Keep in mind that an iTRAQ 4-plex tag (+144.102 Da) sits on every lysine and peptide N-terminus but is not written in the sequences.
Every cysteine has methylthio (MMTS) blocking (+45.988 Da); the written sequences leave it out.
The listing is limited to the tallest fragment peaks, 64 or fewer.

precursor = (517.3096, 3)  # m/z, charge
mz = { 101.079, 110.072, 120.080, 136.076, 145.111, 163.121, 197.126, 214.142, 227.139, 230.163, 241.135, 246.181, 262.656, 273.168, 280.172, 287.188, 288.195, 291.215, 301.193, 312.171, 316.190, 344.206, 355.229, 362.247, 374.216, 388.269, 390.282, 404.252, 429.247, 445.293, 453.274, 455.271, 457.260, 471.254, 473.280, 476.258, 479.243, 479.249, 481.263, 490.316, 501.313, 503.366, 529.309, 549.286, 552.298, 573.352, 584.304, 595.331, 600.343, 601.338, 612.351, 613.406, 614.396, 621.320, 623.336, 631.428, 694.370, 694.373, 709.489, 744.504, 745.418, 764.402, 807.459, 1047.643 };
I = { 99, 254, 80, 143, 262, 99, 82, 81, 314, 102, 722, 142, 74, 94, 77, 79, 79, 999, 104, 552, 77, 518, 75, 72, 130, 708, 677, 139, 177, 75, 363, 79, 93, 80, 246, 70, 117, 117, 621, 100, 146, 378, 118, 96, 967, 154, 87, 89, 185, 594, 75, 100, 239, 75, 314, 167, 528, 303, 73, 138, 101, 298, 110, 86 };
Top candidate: QTVQYLATLPK
Confidence in the match: very high, 99%
Mods: only the fixed ones; Error: -3.2 ppm; Share of listed intensity explained: 25%; Observed mass: 1548.907 Da; Order taken from the database: L6-L9
Labelled peaks:
- imm(Y), 136.08
- intact tag, 145.11
- b1+, 273.17
- y1+, 291.22
- b2+, 374.22
- y2+, 388.27
- a3+, 445.29
- b3-H2O+, 455.27
- b3+, 473.28
- b4+, 601.34
- b5+, 764.40

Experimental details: The sample under study is from Acidithiobacillus ferrooxidans ATCC 53993. Conditions of this sample: strain: ATCC 53993; material: cells; itraq mix: control (114), adapted to 100 mM CdSO4 (115), 60 min shock in 75 mM CdSO4 (116). Protein digestion was performed with trypsin. MS used: TripleTOF 5600.